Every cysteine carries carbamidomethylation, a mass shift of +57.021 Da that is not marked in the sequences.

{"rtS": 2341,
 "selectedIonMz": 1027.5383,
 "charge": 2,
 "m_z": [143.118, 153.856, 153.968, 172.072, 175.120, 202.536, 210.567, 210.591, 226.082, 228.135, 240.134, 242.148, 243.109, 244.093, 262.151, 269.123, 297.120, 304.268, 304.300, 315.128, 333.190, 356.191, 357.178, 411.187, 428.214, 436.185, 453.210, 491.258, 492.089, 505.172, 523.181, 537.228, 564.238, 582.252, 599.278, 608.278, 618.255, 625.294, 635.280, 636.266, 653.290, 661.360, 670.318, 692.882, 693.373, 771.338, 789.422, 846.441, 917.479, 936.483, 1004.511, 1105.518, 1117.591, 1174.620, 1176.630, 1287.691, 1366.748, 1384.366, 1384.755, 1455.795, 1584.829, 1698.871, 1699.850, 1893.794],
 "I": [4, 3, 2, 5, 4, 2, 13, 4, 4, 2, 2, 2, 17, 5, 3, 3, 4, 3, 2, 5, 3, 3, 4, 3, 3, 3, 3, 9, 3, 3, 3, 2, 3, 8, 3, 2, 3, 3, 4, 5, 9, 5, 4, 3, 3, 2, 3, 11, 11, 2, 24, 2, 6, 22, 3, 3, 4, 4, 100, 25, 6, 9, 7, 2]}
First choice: NGALNEAPLGLSAGGAGISAASR [99%]
Elemental formula: C85H144N28O31
Source protein: PCI domain-containing protein (TGGT1_207770, A0A125YVW7)
Protein positions: 400-422
Neutral mass: 2053.062 Da
Fragment ions: 175.120 [y1] | 262.151 [y2] | 333.190 [y3] | 491.258 [y5] | 661.360 [y7] | 789.422 [y9] | 846.441 [y10] | 917.479 [y11] | 1004.511 [y12] | 1117.591 [y13] | 1174.620 [y14] | 1287.691 [y15] | 1384.755 [y16] | 692.882 [y16^2+] | 1455.795 [y17] | 1584.829 [y18] | 1698.871 [y19] | 172.072 [b2] | 243.109 [b3] | 356.191 [b4] | 599.278 [b6] | 670.318 [b7] | 1366.748 [y16-H2O] | 226.082 [b3-NH3] | 453.210 [b5-NH3] | 582.252 [b6-NH3] | 653.290 [b7-NH3] | 228.135 [LN internal] | 242.148 [GAL internal] | 244.093 [NE internal] | 297.120 [NEA-H2O internal] | 315.128 [NEA internal] | 357.178 [LNE internal] | 428.214 [ALNE internal]

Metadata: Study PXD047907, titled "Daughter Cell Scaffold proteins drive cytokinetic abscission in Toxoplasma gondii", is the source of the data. The sample is from Toxoplasma gondii GT1. Tachyzoite lysates immunoprecipitated with anti-HA (Protein A beads); inputs urea/trypsin digested, IPs digested with iST kit (Trypsin/LysC); nanoLC C18 90 min gradient on Q Exactive HF, DDA top20 HCD. Experimental condition: material: tachyzoites. Digestion of the proteins employed trypsin.